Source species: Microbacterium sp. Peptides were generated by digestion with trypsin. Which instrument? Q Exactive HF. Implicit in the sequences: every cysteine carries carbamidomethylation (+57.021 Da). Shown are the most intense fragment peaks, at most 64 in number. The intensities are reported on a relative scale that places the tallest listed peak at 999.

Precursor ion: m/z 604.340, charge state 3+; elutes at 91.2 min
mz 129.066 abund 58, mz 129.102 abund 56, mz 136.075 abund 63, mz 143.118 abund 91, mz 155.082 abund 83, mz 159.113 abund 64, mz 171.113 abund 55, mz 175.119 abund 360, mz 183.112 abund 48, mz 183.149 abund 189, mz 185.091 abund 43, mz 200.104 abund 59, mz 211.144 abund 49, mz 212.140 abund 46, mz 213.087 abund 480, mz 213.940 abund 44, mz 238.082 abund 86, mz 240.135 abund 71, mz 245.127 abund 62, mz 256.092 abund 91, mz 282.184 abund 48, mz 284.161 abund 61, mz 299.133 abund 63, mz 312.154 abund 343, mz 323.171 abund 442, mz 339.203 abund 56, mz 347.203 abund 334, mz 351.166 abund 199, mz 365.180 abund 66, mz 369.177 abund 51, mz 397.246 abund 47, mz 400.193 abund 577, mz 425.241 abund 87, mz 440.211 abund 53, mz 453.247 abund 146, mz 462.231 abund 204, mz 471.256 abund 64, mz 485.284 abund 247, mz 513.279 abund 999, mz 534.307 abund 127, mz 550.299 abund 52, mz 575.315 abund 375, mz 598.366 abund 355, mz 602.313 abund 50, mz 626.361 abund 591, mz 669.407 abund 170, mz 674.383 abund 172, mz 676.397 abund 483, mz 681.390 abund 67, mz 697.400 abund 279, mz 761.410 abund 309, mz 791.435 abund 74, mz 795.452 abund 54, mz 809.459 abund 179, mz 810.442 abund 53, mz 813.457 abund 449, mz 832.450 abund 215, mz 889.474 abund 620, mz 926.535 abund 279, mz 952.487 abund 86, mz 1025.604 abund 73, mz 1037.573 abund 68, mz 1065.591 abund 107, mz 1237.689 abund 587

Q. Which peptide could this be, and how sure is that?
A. QALSAPIAGLGASVLDATR
Assignment confidence: confident

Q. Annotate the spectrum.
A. 889.474 = y9; 575.315 = y5; 175.119 = y1; 347.203 = y3; 761.410 = y7; 697.400 = y15-H2O 2+; 832.450 = y8; 462.231 = y4; 809.459 = b9; 674.383 = y6; 453.247 = b5-H2O; 791.435 = b9-H2O; 681.390 = b7; 471.256 = b5; 200.104 = b2; 339.203 = internal PIAG; 550.299 = b6-H2O; 282.184 = internal API

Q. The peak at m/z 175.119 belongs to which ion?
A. Ion: y1. m/z: 175.119. Corresponds to the last residue (R), charge 1+.

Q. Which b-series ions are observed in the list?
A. b2, b5, b7 and b9.